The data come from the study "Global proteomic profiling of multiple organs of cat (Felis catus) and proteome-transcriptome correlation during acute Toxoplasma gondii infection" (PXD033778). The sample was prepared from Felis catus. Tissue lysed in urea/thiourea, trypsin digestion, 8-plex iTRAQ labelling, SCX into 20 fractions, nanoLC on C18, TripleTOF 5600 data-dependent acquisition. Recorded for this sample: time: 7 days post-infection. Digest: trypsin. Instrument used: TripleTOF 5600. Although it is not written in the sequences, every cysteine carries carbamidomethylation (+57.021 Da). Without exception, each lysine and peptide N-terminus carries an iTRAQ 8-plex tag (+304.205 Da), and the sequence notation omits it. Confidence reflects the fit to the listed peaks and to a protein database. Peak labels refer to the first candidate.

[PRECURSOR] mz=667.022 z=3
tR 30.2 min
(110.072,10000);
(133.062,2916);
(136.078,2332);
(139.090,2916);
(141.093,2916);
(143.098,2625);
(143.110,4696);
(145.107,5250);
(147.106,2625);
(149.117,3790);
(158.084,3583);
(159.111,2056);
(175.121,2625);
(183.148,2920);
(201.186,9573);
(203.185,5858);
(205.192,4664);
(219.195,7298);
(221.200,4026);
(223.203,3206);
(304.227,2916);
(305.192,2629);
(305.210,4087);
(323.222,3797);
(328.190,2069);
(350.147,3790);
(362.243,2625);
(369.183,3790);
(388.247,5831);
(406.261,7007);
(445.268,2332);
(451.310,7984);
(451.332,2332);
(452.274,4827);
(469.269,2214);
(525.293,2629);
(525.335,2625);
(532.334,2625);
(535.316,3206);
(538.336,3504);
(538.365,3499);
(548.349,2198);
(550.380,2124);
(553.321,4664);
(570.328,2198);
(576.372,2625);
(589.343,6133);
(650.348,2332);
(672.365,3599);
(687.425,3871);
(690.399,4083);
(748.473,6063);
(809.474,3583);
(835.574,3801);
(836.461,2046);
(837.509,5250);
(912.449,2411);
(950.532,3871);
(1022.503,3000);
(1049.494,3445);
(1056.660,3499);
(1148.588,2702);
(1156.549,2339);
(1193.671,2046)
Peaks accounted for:
| m/z | ion |
|---|---|
| 110.072 | imm H |
| 305.210 | tag ion |
| 445.268 | b2-H2O |
| 451.310 | y1 |
| 535.316 | b7-H2O²⁺ |
| 576.372 | b3 |
| 690.399 | b4 |
| 912.449 | y5 |
| 1049.494 | y6 |
Putative peptide: GTINFLHADCDK
Estimated probability: 0.90
Modifications: only the fixed ones | Intensity explained: 17% | Bonds covered: 5 of 11 | Source protein: Endoplasmic reticulum protein 44 (ERP44, A0ABI7X669) | Position in protein: 371-382 | Species: Felis catus | Neutral mass: 1998.044 Da | Stretches of unproven order: G1-I3, F5-L6, A8-D11